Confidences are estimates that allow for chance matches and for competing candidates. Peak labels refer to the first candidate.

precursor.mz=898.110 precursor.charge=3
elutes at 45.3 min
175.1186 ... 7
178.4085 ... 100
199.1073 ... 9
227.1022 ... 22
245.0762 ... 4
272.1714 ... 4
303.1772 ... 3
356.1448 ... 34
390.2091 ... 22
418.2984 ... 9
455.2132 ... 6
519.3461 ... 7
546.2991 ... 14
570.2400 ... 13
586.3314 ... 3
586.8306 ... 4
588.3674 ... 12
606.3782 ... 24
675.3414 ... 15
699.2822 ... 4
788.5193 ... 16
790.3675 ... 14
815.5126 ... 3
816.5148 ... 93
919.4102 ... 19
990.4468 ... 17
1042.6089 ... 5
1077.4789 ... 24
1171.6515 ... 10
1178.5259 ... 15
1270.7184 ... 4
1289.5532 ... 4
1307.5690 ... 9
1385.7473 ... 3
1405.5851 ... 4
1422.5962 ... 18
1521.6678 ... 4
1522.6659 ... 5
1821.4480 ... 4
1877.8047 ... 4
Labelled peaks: [(175.1186, "y1 +R"), (303.1772, "y2 +Q"), (390.2091, "y3 +S"), (546.2991, "y5 +GV"), (675.3414, "y6 +E"), (790.3675, "y7 +D"), (919.4102, "y8 +E"), (990.4468, "y9 +A"), (1077.4789, "y10 +S"), (1178.5259, "y11 +T"), (1307.5690, "y12 +E"), (1422.5962, "y13 +D"), (1521.6678, "y14 +V"), (418.2984, "b1 +[TMTpro]-L"), (519.3461, "b2 +T"), (606.3782, "b3 +S"), (816.5148, "b5 +PL"), (1042.6089, "b7 +PE"), (1171.6515, "b8 +E"), (1270.7184, "b9 +V"), (1385.7473, "b10 +D"), (1289.5532, "y12-H2O"), (588.3674, "b3-H2O"), (788.5193, "a5"), (199.1073, "internal PE-CO"), (227.1022, "internal PE"), (245.0762, "internal DE"), (356.1448, "internal PEE"), (455.2132, "internal PEEV"), (570.2400, "internal PEEVD"), (699.2822, "internal PEEVDE"), (1522.6659, "y14 M+1")]
Proposed peptide: [TMTpro]-LTSPLPEEVDETSAEDEGVSQR - 99%
Elemental formula: C106[13C]7H183N27[15N]2O46
Monoisotopic mass: 2691.3048 Da
Intensity explained: 79%
Bond coverage: 18 of 21
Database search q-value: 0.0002
Protein: Chloride intracellular channel protein 1 (CLIC1, O00299)
Protein's organism: Homo sapiens
Observed mass: 2691.308 Da

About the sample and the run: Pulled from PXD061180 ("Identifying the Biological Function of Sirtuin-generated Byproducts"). Source organism: Homo sapiens. Proteins were cut into peptides with trypsin. Data were collected with HCD fragmentation on Orbitrap Fusion Lumos.